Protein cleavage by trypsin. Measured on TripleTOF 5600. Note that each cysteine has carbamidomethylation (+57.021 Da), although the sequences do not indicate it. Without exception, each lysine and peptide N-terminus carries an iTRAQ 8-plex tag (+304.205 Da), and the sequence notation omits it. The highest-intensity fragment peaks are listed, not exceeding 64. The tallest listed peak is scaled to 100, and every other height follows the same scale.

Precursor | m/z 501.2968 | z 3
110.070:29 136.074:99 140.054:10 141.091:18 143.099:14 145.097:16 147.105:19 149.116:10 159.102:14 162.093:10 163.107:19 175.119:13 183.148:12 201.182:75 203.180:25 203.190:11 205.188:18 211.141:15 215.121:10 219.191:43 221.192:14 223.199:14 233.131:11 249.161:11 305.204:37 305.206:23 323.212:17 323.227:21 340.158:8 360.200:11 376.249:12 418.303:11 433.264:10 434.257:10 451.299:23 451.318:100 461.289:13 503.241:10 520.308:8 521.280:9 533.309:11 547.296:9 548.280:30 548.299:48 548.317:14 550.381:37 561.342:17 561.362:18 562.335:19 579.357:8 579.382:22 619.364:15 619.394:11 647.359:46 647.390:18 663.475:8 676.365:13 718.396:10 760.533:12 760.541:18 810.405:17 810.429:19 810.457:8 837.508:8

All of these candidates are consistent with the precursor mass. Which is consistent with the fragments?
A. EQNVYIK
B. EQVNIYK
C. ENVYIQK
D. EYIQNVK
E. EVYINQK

C, sequence ENVYIQK. The number of matched b and y ions is 3 for A, 2 for B, 6 for C, 3 for D and 3 for E.

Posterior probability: 0.98
Peaks accounted for: 451.318 [y1], 579.382 [y2], 434.257 [b1], 548.299 [b2], 647.359 [b3], 810.429 [b4], 520.308 [a2], 619.364 [a3], 136.074 [imm Y]